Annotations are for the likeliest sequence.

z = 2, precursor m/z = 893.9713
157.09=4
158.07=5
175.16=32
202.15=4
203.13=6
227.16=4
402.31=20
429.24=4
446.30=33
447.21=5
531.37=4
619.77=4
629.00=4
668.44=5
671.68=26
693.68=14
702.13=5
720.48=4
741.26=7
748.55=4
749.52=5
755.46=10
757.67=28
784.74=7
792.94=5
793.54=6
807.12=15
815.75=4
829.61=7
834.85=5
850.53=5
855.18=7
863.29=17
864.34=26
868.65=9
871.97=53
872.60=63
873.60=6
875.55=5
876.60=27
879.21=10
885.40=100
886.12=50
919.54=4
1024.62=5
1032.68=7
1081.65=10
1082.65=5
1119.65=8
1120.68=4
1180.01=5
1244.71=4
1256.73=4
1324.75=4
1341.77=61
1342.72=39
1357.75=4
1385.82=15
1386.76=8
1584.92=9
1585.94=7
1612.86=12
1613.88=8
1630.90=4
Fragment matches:
885.40	p-H2O²⁺
1341.77	y12
1342.72	y12 isotope
446.30	b4
175.16	y1 or a2
757.67	b14²⁺
671.68	y12²⁺
402.31	y3
807.12	b15²⁺
1385.82	b13
693.68	b13²⁺
1612.86	b15
1081.65	y10
755.46	y6
1584.92	y14
868.65	y7
1613.88	b15 isotope
1119.65	b11
1386.76	b13 isotope
1032.68	b10
1585.94	y14 isotope
203.13	b2
749.52	y13²⁺
792.94	y14²⁺
668.44	y5
850.53	y7-H2O
447.21	b4 isotope
158.07	y1-NH3
1024.62	y9
1082.65	y10 isotope
1244.71	y11
919.54	b9
429.24	b4-NH3
1256.73	b12
1324.75	y12-NH3
1120.68	b11 isotope
1357.75	a13
531.37	y4
157.09	y1-H2O
Match: TTSRPYGGVLSHEQVR, good
Monoisotopic mass: 1785.9122 Da
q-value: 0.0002
Neutral mass: 1785.928 Da
Order not shown by the fragments: G8-V9

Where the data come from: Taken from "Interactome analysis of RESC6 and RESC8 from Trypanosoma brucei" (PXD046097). The sample comes from Trypanosoma brucei. Enzyme used for proteolysis: trypsin. Data were collected with HCD fragmentation on Orbitrap Fusion Lumos. Fragments were measured at unit resolution, so match them within 0.5 m/z.